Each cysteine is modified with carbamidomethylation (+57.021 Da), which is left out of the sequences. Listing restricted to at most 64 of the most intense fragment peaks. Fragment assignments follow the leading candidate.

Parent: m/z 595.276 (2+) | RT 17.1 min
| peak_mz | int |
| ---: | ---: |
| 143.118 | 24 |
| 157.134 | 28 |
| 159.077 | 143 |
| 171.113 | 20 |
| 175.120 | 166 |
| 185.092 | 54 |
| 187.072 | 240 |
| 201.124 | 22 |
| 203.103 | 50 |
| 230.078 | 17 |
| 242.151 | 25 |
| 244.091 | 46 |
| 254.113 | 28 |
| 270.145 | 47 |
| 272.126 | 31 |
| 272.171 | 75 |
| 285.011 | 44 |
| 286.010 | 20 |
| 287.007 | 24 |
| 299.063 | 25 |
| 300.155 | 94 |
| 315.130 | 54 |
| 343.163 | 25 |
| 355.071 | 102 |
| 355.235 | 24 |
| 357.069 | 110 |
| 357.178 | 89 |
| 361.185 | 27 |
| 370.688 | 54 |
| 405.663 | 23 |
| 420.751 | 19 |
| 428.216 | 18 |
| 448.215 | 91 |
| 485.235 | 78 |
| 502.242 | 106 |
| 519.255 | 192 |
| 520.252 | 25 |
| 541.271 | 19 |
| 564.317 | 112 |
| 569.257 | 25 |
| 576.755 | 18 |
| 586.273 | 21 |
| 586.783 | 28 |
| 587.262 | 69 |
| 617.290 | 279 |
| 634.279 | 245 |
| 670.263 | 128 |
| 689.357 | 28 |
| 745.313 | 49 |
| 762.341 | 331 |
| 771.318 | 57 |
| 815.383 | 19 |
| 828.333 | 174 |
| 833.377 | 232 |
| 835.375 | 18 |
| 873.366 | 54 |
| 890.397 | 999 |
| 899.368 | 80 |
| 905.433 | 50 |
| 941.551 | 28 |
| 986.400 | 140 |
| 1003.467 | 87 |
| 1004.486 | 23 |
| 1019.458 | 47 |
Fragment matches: y1 +R at 175.120 | y3 +GE at 361.185 | y4 +S at 448.215 | y5 +A at 519.255 | y6 +N[Deamidated] at 634.279 | y7 +Q at 762.341 | y8 +A at 833.377 | y9 +G at 890.397 | y10 +L at 1003.467 | y10++ at 502.242 | b2 +DA at 187.072 | b3 +L at 300.155 | b4 +G at 357.178 | b5 +A at 428.216 | y7-NH3 at 745.313 | y9-NH3 at 873.366 | a2 at 159.077 | p-H2O++ at 586.273 | int(LG-CO) at 143.118 | int(LG) at 171.113 | int(ALG) at 242.151 | int(QN[Deamidated]) at 244.091 | int(AQN[Deamidated]) at 315.130
Peptide: DALGAQN[Deamidated]ASGER - near certain, 99%
Molecular formula: C46H76N16O21 | Intensity explained: 60% | Backbone bonds with an ion: 9 of 11 | Protein: Asparaginyl-tRNA synthetase (NARS2, Q96I59) | Residues: 32-43 | Species: Homo sapiens | Precursor neutral mass: 1188.537 Da | Residues whose order the peaks leave open: D1-A2, G10-E11

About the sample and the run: The sample derives from Homo sapiens. A COFRADIC protocol is applied to enrich ubiquitinated peptides from a native human Jurkat cell lysate and map endogenous ubiquitination sites without tagged ubiquitin or remnant antibodies. A single lysate was processed and its COFRADIC fractions were analysed separately by LC-MS/MS. Sample details: run type: fraction series; strain: Jurkat; material: cell lysate; extract: ubiquitinated peptides (COFRADIC enrichment); method: Q Exactive. Proteins were subjected to digestion with trypsin. Fragmentation was done with HCD.